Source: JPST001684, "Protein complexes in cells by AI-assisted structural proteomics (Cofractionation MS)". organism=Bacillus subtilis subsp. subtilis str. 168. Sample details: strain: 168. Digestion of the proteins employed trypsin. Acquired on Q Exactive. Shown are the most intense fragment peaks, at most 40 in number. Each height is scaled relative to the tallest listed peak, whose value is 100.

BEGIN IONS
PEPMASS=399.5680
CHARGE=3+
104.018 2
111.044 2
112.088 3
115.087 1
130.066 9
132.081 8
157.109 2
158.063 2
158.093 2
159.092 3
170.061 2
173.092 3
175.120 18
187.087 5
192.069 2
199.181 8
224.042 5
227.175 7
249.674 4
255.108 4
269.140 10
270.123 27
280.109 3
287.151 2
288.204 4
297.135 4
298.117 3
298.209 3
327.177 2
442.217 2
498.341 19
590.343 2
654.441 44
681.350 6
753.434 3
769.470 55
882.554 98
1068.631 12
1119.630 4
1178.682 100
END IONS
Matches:
1) QWIDRPLIR (very high, 99%)
Modifications: none
Bonds covered: 7 of 8
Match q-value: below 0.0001
From protein: DNA mismatch repair protein MutS (mutS, P49849)
Residues the ladder does not order: P6-L7
Interpreted peaks: 882.554 -> y7+ | 769.470 -> y6+ | 654.441 -> y5+ | 498.341 -> y4+ | 175.120 -> y1+ | 1068.631 -> y8+ | 199.181 -> internal LI-CO | 227.175 -> internal LI | 681.350 -> b5-H2O+ | 297.135 -> b2-H2O+ | 288.204 -> y2+ | 249.674 -> y4++ | 159.092 -> W immonium | 298.117 -> b2-NH3+ | 112.088 -> R-NH3 immonium | 287.151 -> a2+ | 158.093 -> y1-NH3+ | 157.109 -> y1-H2O+